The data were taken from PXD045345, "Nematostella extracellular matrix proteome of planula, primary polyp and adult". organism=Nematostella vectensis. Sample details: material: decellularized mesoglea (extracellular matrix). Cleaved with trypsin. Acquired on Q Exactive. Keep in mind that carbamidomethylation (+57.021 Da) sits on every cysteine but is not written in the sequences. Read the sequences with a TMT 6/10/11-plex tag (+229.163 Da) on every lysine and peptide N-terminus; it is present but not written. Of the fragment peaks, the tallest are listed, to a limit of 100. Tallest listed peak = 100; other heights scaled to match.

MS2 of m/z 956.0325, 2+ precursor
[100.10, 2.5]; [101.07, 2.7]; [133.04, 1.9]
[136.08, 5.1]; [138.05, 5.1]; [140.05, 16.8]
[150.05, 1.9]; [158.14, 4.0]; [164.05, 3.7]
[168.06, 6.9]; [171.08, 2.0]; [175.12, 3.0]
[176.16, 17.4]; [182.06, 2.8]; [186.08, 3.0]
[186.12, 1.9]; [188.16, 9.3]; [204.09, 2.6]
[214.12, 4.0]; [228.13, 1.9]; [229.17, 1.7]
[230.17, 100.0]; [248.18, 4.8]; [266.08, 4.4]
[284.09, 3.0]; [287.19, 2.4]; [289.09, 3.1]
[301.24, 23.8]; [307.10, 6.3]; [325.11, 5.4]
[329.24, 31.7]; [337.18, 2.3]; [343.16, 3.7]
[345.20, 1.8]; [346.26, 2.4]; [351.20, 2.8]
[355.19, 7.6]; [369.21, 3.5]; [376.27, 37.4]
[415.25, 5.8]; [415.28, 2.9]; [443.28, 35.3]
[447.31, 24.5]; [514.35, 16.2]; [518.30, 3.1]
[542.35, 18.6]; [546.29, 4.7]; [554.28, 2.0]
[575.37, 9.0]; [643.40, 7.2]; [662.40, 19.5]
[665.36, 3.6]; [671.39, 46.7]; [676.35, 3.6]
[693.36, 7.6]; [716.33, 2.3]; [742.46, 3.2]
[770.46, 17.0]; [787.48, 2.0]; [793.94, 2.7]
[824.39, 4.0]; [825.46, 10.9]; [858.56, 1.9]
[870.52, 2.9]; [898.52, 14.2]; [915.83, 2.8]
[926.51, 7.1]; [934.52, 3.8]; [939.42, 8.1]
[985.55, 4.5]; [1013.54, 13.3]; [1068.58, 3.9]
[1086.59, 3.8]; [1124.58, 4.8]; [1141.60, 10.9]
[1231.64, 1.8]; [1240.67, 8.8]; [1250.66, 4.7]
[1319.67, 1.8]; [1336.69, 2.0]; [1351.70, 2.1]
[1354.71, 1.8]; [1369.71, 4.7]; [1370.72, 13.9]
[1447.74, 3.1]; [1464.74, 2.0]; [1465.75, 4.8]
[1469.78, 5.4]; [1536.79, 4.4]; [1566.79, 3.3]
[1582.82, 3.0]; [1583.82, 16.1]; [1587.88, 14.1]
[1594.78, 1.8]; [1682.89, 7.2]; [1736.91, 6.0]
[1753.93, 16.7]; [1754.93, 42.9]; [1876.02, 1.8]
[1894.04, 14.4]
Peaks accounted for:
376.27 → y1+
447.31 → y2+
575.37 → y3+
662.40 → y4+
825.46 → y5+
926.51 → y6+
1013.54 → y7+
1141.60 → y8+
1240.67 → y9+
1369.71 → y10+
1582.82 → y12+
329.24 → b1+
443.28 → b2+
542.35 → b3+
671.39 → b4+
770.46 → b5+
898.52 → b6+
985.55 → b7+
1086.59 → b8+
1336.69 → b10+
1464.74 → b11+
1124.58 → y8-NH3+
1351.70 → y10-H2O+
676.35 → y10-H2O++
1068.58 → b8-H2O+
1231.64 → b9-H2O+
1319.67 → b10-NH3+
301.24 → a1+
415.28 → a2+
514.35 → a3+
643.40 → a4+
742.46 → a5+
870.52 → a6+
186.12 → int. NV-CO
214.12 → int. NV
228.13 → int. VQ
343.16 → int. NVE
101.07 → immonium Q
136.08 → immonium Y
230.17 → whole tag
Proposed peptide: VNVEVQSTYSQAK
Certainty: confident, 99%
Mass error: -0.5 ppm
Explained intensity: 60%
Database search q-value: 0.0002
Organism: Nematostella vectensis
Observed mass: 1910.050 Da